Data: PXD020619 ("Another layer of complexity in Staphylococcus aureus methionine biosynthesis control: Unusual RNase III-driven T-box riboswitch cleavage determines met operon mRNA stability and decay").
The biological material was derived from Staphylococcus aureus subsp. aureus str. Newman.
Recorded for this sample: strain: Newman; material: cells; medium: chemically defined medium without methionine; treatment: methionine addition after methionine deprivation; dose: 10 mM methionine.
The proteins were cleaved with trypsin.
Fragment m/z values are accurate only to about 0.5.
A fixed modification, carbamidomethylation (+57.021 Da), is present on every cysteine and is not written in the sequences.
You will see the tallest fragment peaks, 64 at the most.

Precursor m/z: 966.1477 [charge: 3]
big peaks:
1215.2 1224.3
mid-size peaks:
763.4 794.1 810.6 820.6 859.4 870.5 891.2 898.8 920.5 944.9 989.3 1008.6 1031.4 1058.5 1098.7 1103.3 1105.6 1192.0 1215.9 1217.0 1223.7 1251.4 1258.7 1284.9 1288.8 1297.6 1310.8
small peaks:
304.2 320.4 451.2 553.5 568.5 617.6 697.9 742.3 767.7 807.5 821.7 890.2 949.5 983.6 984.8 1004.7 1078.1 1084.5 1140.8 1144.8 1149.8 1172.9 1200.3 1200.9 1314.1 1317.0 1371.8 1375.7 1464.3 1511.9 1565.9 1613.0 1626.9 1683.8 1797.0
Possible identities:
1) GFVFPGSDIYGGLSNTWDYGPLGVELK[Label:13C(6)15N(2)] - very strong
Chemical formula: C130[13C]6H194N28[15N]2O40; Precursor mass error: +0.1 ppm; Share of listed intensity explained: 39%; Bonds covered: 14 of 26; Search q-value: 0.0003; Source protein: Glycine--tRNA ligase (glyQS, A6QHA8); Position in protein: 16-42; Residues the ladder does not order: G1-V3, P5-S7, Y10-G11, G12-L13, S14-N15, G20-L22, G23-L26
Ions assigned: b3 = 304.2; b4 = 451.2; y5 = 553.5; y14++ = 794.1; b8 = 807.5; y8 = 820.6; y8 M+1 = 821.7; b17-H2O++ = 891.2; y17-H2O++ = 898.8; b9 = 920.5; y9 = 983.6; y18++ = 989.3; b20-H2O++ = 1058.5; y10 = 1098.7; y20++ = 1103.3; b11 = 1140.8; b22++ = 1172.9; y23++ = 1223.7; y11 = 1284.9; y24++ = 1297.6; b13 = 1310.8; b26++ = 1371.8; b15 = 1511.9; b16 = 1613.0; y17-NH3 = 1797.0